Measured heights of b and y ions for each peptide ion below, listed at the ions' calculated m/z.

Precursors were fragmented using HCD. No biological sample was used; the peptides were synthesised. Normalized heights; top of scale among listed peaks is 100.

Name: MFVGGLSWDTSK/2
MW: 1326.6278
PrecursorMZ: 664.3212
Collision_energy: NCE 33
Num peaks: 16
147.113 5 y1+
234.145 6 y2+
279.116 70 b2+
335.193 16 y3+
378.185 6 b3+
435.206 1 b4+
450.219 20 y4+
492.228 1 b5+
525.267 1 y10++
636.299 15 y5+
723.331 32 y6+
836.415 8 y7+
893.436 21 y8+
950.458 100 y9+
1049.526 68 y10+
1196.595 10 y11+

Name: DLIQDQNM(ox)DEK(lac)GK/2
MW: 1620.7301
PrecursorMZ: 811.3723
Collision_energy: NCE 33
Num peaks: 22
147.113 9 y1+
204.134 39 y2+
229.118 100 b2+
342.202 23 b3+
404.250 40 y3+
455.203 1 y7++
470.261 4 b4+
519.232 2 y8++
533.293 20 y4+
576.745 1 y9++
585.288 2 b5+
640.775 2 y10++
648.320 23 y5+
697.317 2 y11++
713.346 18 b6+
795.355 15 y6+
827.389 3 b7+
909.398 31 y7+
1037.457 15 y8+
1152.484 61 y9+
1280.542 28 y10+
1393.626 5 y11+

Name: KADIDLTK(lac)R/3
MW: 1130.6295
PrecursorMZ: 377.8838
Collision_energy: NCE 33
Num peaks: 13
175.119 45 y1+
188.121 1 y2++
200.139 6 b2+
238.645 3 y3++
295.187 1 y4++
315.166 23 b3+
375.235 61 y2+
428.250 19 b4+
476.283 100 y3+
543.277 35 b5+
589.367 24 y4+
656.361 3 b6+
704.394 4 y5+

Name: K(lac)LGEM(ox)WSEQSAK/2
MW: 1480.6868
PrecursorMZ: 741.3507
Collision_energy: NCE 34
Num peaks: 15
147.113 58 y1+
218.150 12 y2+
305.182 33 y3+
314.207 28 b2+
371.229 19 b3+
433.241 21 y4+
500.271 9 b4+
562.283 28 y5+
649.315 47 y6+
835.394 53 y7+
920.418 12 b7+
982.430 24 y8+
1111.472 11 y9+
1168.494 100 y10+
1281.578 30 y11+

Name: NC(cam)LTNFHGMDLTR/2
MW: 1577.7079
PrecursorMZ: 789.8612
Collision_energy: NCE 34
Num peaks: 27
175.119 39 y1+
275.081 94 b2+
276.167 9 y2+
388.165 31 b3+
389.251 53 y3+
415.203 12 y7++
444.195 3 b7++
488.737 6 y8++
489.213 11 b4+
504.278 10 y4+
545.759 6 y9++
596.282 16 y10++
603.255 2 b5+
635.318 10 y5+
652.824 9 y11++
692.340 95 y6+
732.840 8 y12++
750.324 8 b6+
829.398 97 y7+
887.383 6 b7+
944.404 3 b8+
976.467 51 y8+
1090.510 62 y9+
1190.472 7 b10+
1191.557 100 y10+
1304.642 41 y11+
1464.672 2 y12+

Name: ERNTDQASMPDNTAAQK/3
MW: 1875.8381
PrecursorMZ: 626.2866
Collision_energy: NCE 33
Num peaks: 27
147.113 7 y1+
275.171 3 y2+
286.151 1 b2+
308.638 2 b5++
346.208 8 y3+
372.667 7 b6++
400.194 1 b3+
408.186 5 b7++
417.246 7 y4+
422.712 44 y8++
451.702 5 b8++
488.232 3 y9++
501.242 2 b4+
518.293 5 y5+
616.269 25 b5+
632.336 13 y6+
744.327 17 b6+
747.363 14 y7+
815.364 12 b7+
844.416 100 y8+
874.405 8 y16++
902.396 38 b8+
975.456 9 y9+
1033.437 18 b9+
1062.488 8 y10+
1133.526 2 y11+
1245.516 1 b11+

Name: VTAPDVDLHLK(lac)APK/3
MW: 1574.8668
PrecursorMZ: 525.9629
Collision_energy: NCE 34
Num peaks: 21
147.113 26 y1+
201.123 33 b2+
244.166 65 y2+
315.203 24 y3+
383.235 5 y6++
439.777 7 y7++
497.290 5 y8++
515.319 22 y4+
531.285 18 b10++
546.824 25 y9++
604.338 22 y10++
628.403 40 y5+
652.864 100 y11++
688.383 22 y12++
765.462 32 y6+
878.546 21 y7+
993.573 34 y8+
1061.563 23 b10+
1092.641 10 y9+
1207.668 17 y10+
1304.721 7 y11+

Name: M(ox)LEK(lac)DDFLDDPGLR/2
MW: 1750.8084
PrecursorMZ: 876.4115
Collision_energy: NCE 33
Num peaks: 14
175.119 23 y1+
261.127 13 b2+
390.169 13 b3+
442.277 100 y4+
484.207 5 b7++
557.304 9 y5+
672.331 5 y6+
705.312 3 b5+
785.415 7 y7+
932.484 3 y8+
1047.510 7 y9+
1162.537 13 y10+
1362.654 11 y11+
1491.696 5 y12+

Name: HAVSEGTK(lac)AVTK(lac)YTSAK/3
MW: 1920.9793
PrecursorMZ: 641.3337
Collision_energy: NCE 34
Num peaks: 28
147.113 18 y1+
209.103 30 b2+
218.150 12 y2+
305.182 29 y3+
308.172 19 b3+
385.208 3 y6++
395.204 6 b4+
406.230 31 y4+
435.732 12 y7++
441.719 9 b8++
477.238 3 b9++
485.266 3 y8++
524.246 14 b5+
526.772 11 b10++
569.293 47 y5+
577.296 3 b11++
581.268 14 b6+
682.315 30 b7+
769.409 35 y6+
870.457 100 y7+
882.432 23 b8+
953.469 42 b9+
969.525 56 y8+
1040.562 51 y9+
1052.537 12 b10+
1153.585 4 b11+
1240.678 5 y10+
1353.701 2 b12+

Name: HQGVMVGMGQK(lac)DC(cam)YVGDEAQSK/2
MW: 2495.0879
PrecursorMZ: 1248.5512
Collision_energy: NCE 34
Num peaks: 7
234.145 50 y2+
266.125 78 b2+
422.215 50 b4+
433.241 86 y4+
562.283 97 y5+
734.332 100 y7+
833.400 52 y8+

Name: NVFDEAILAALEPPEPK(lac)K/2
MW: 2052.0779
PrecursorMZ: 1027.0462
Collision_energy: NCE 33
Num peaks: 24
147.113 2 y1+
214.119 8 b2+
347.229 3 y2+
361.187 4 b3+
444.282 37 y3+
476.214 3 b4+
573.324 1 y4+
605.257 3 b5+
670.377 6 y5+
676.294 12 b6+
767.430 100 y6+
789.378 8 b7+
896.472 6 y7+
902.462 4 b8+
973.499 4 b9+
1009.556 7 y8+
1044.536 3 b10+
1080.594 15 y9+
1151.631 16 y10+
1264.715 16 y11+
1377.799 6 y12+
1448.836 3 y13+
1577.879 1 y14+
1692.905 1 y15+

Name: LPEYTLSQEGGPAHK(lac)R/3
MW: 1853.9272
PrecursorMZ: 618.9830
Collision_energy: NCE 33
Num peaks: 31
175.119 45 y1+
211.144 24 b2+
256.651 7 y3++
292.169 5 y4++
340.187 14 b3+
340.696 31 y5++
369.206 14 y6++
375.235 25 y2+
397.717 26 y7++
462.238 15 y8++
503.250 5 b4+
512.294 36 y3+
526.268 7 y9++
569.784 40 y10++
583.331 17 y4+
604.298 22 b5+
626.326 37 y11++
676.849 41 y12++
680.384 49 y5+
737.405 33 y6+
740.857 3 b14++
758.381 73 y13++
794.427 100 y7+
804.414 6 b7+
822.902 39 y14++
871.429 22 y15++
923.469 61 y8+
1051.528 20 y9+
1138.560 52 y10+
1251.644 13 y11+
1352.692 7 y12+

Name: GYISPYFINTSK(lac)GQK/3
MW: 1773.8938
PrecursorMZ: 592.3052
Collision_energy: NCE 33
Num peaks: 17
147.113 20 y1+
221.092 47 b2+
275.171 7 y2+
332.193 37 y3+
334.176 16 b3+
421.208 12 b4+
518.261 4 b5+
532.309 26 y4+
619.341 50 y5+
677.854 12 y11++
681.324 12 b6+
720.389 54 y6+
828.393 11 b7+
834.432 100 y7+
947.516 40 y8+
1094.584 43 y9+
1257.647 14 y10+